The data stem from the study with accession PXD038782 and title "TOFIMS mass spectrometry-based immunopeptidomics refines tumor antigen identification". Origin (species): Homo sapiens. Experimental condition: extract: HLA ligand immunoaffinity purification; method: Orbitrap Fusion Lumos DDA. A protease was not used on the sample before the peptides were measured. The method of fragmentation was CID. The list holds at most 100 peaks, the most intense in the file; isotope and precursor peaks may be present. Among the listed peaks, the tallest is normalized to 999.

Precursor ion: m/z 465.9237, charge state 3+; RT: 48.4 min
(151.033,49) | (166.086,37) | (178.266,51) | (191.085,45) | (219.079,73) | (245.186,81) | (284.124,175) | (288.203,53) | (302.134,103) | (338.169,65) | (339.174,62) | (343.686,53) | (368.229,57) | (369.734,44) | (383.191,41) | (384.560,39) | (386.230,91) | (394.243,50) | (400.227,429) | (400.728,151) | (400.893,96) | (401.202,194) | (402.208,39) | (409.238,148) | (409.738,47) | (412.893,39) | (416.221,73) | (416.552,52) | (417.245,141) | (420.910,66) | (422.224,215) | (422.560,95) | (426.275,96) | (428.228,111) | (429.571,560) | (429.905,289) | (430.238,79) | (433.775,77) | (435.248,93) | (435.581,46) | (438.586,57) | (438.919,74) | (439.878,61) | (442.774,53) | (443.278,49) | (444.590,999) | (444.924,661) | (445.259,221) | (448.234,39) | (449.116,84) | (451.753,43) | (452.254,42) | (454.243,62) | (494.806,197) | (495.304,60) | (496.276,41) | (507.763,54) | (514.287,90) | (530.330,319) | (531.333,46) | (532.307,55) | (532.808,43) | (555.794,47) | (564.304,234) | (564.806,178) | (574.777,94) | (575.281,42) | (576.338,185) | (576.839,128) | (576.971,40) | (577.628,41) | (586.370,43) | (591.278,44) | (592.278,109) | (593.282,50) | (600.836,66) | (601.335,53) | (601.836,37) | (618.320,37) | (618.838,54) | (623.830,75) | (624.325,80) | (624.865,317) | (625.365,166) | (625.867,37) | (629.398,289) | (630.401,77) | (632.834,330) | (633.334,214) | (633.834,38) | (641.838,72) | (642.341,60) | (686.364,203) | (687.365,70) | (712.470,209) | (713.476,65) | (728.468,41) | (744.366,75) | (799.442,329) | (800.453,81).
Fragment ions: 369.734 y6^2+, 426.275 y7^2+, 494.806 y8^2+, 576.338 y9^2+, 384.560 y9^3+, 624.865 y10^2+, 507.763 b8^2+, 564.304 b9^2+, 632.834 b10^2+, 555.794 b9-NH3^2+, 623.830 b10-H2O^2+, 624.325 b10-NH3^2+, 444.590 p-CH4SO^3+, 444.924 p-CH4SO^3+ isotope, 445.259 p-CH4SO^3+ 2nd isotope, 495.304 y8^2+ isotope, 564.806 b9^2+ isotope, 576.839 y9^2+ isotope, 625.365 y10^2+ isotope, 625.867 y10^2+ 2nd isotope, 633.334 b10^2+ isotope, 633.834 b10^2+ 2nd isotope
Likeliest peptide: M(ox)PYHIRSILHI [99%]
Modifications: oxidation on M1
Precursor error: -0.0 ppm
Explained intensity: 37%
Bonds covered: 8 of 10
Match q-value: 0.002